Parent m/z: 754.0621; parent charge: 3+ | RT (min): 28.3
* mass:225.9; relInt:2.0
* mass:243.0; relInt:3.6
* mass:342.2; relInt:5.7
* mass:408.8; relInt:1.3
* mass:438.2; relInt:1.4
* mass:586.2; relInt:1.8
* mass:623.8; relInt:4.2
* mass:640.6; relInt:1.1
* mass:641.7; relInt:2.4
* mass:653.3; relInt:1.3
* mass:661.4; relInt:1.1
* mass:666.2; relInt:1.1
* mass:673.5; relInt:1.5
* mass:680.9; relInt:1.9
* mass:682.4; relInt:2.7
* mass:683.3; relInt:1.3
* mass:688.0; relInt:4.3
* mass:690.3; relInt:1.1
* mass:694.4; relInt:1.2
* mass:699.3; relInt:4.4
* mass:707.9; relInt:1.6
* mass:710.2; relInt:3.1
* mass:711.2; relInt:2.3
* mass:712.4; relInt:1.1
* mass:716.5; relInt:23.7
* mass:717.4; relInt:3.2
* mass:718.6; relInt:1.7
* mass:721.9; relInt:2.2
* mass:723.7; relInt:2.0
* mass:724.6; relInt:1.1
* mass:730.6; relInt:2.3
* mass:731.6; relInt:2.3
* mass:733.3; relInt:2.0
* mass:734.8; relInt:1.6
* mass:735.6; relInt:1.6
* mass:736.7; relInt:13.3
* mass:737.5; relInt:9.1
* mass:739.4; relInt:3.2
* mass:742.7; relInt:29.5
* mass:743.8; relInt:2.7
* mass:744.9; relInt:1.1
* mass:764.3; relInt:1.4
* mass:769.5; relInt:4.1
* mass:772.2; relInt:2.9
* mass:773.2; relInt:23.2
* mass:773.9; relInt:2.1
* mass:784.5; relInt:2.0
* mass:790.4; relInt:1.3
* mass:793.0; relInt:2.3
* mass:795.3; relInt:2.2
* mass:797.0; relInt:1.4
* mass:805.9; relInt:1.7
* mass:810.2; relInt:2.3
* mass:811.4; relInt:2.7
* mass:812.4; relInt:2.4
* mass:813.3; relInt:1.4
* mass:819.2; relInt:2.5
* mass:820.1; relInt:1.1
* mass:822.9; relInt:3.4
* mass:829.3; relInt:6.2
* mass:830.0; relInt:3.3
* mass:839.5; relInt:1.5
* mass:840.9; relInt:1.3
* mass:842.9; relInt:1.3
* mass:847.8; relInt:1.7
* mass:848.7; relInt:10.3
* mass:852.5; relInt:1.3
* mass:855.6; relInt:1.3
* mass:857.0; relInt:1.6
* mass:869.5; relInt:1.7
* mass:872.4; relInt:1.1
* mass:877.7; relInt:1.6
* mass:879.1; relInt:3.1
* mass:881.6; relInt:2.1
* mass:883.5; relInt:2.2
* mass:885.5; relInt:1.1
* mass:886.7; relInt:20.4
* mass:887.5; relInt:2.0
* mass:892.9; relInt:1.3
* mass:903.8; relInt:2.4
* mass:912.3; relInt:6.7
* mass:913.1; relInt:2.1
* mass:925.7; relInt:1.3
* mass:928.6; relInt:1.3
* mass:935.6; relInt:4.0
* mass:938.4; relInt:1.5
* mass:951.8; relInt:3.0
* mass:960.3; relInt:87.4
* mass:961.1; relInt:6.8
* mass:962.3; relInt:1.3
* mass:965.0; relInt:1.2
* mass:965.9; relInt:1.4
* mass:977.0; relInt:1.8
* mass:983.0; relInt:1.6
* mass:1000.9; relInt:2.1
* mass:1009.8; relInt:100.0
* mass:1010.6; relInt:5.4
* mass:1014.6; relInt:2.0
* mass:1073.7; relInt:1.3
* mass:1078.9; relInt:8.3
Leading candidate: NQVFNILGQSQNTPQYRPR
P(correct): 0.90
Modified residues: none | Formula: C98H154N32O30 | Calculated mass: 2259.1509 Da | Mass error: +6.0 ppm | Intensity explained: 53% | Bond coverage: 6 of 18 | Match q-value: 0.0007 | Protein match: ATP synthase beta chain (atpD-1, Q4A9L0) | Protein's organism: Mesomycoplasma hyopneumoniae | Observed mass: 2259.164 Da
Ions assigned: 623.8 (y10++), 688.0 (y11++ +Q), 773.2 (y13++ +LG), 886.7 (y15++ +NI), 960.3 (y16++ +F), 1009.8 (y17++ +V), 243.0 (b2 +NQ), 342.2 (b3 +V), 699.3 (b6-NH3), 811.4 (b7-H2O), 716.5 (y12++ or b6)

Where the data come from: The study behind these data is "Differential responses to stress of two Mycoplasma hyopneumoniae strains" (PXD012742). Species in the dataset: Mesomycoplasma hyopneumoniae J and Mesomycoplasma hyopneumoniae 7448. The proteins were cleaved with trypsin. The mass spectrometer used was LTQ Orbitrap Elite, with CID as the fragmentation method. Fragments were measured at unit resolution, so match them within 0.5 m/z.